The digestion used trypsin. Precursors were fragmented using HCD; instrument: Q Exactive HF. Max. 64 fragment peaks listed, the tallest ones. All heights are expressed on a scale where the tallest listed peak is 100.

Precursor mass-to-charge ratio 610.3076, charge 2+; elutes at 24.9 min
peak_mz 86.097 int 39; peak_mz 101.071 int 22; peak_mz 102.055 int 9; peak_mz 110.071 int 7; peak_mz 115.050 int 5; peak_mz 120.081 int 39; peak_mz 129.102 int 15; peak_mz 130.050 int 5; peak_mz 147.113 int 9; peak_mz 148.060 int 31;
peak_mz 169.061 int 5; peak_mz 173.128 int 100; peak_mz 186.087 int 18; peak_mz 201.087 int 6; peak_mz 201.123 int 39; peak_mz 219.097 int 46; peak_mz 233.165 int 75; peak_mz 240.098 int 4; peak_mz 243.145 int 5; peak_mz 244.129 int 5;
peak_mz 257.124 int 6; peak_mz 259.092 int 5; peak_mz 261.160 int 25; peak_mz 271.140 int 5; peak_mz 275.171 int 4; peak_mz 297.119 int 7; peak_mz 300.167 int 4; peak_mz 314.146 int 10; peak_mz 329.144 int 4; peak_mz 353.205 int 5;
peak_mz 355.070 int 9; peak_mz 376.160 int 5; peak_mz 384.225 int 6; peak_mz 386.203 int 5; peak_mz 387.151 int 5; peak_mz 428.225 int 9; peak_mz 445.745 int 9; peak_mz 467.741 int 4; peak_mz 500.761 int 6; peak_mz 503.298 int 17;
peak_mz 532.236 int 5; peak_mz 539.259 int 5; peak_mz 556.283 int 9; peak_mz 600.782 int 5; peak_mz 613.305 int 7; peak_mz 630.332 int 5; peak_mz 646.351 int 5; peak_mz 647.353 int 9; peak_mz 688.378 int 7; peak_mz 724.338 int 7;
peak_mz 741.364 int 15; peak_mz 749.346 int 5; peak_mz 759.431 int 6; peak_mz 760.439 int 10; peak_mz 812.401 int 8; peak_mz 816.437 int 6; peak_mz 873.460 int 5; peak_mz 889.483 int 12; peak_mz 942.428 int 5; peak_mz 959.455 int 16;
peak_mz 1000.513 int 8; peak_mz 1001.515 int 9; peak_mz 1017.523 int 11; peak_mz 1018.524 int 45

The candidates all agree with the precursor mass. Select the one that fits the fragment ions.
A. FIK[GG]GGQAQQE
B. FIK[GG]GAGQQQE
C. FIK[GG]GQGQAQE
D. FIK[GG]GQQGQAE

The answer is D, FIK[GG]GQQGQAE. Matched b and y ions by option: 5 for A, 7 for B, 7 for C and 10 for D.

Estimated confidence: 0.99
Annotation:
mz,ion
148.06,y1
219.10,y2
532.24,y5
959.46,y8
261.16,b2
503.30,b3
688.38,b5
816.44,b6
873.46,b7
1001.52,b8
130.05,y1-H2O
201.09,y2-H2O
329.14,y3-H2O
387.15,y4-NH3
942.43,y8-NH3
428.23,b7-H2O++
233.17,a2
186.09,int GQ
257.12,int QQ
300.17,int K[GG]G
314.15,int GQQ
556.28,int K[GG]GQQ
86.10,imm(L/I)
101.07,imm(Q)
102.06,imm(E)
120.08,imm(F)